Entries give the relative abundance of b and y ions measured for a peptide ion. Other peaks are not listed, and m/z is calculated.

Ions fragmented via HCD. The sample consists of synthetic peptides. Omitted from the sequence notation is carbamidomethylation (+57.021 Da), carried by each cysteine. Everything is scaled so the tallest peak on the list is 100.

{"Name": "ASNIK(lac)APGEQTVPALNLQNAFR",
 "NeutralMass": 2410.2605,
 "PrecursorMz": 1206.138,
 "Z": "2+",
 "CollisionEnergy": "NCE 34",
 "peak_list": [[159.076, 2, "b2+"], [175.119, 8, "y1+"], [273.119, 22, "b3+"], [322.187, 2, "y2+"], [386.203, 13, "b4+"], [393.224, 3, "y3+"], [507.267, 5, "y4+"], [586.320, 11, "b5+"], [635.326, 4, "y5+"], [657.357, 7, "b6+"], [748.410, 6, "y6+"], [862.453, 9, "y7+"], [975.537, 4, "y8+"], [1046.574, 3, "y9+"], [1143.627, 100, "y10+"], [1242.695, 14, "y11+"], [1343.743, 13, "y12+"], [1471.802, 11, "y13+"], [1600.844, 2, "y14+"], [1657.866, 6, "y15+"], [1754.918, 75, "y16+"], [1825.956, 17, "y17+"]]}

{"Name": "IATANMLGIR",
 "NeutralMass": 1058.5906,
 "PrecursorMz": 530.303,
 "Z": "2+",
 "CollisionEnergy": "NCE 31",
 "peak_list": [[175.119, 32, "y1+"], [185.128, 70, "b2+"], [286.176, 17, "b3+"], [288.203, 5, "y2+"], [295.178, 2, "y5++"], [345.224, 33, "y3+"], [352.200, 1, "y6++"], [357.213, 10, "b4+"], [438.242, 3, "y8++"], [458.309, 30, "y4+"], [473.761, 1, "y9++"], [589.349, 19, "y5+"], [703.392, 68, "y6+"], [715.381, 1, "b7+"], [774.429, 60, "y7+"], [875.477, 100, "y8+"], [946.514, 47, "y9+"]]}

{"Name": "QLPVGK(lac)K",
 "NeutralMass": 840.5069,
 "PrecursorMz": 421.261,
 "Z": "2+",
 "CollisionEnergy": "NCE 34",
 "peak_list": [[147.113, 16, "y1+"], [242.150, 11, "b2+"], [300.689, 43, "y5++"], [339.203, 2, "b3+"], [347.229, 17, "y2+"], [404.250, 73, "y3+"], [503.319, 40, "y4+"], [600.372, 100, "y5+"], [713.456, 2, "y6+"]]}